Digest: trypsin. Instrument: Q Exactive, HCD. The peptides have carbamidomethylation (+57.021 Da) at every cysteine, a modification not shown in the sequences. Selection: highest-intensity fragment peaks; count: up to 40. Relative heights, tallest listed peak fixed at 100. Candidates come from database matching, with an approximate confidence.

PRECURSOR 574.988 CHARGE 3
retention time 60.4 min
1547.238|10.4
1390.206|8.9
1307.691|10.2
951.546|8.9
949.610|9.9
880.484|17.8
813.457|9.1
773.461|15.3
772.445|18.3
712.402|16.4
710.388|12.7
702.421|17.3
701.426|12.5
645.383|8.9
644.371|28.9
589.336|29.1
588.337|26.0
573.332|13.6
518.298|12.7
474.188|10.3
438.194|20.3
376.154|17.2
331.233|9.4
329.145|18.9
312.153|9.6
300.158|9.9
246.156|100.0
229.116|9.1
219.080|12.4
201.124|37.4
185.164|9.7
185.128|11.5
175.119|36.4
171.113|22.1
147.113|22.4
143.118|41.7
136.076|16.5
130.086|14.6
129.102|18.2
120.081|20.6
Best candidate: VAEVRLPDAQAVLDAR
Reliability: confident, 99%
Monoisotopic mass: 1721.9424 Da
Explained intensity: 45%
Bonds covered: 7 of 15
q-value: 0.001
Observed mass: 1721.942 Da
Explained peaks: y2 at 246.156 | a2 at 143.118 | internal EV-28 at 201.124 | y1 at 175.119 | y6 at 644.371 | b2 at 171.113 | b8 at 880.484 | y13^2 at 712.402 | y5 at 573.332 | y12-17 at 1307.691 | b3 at 300.158 | internal EV at 229.116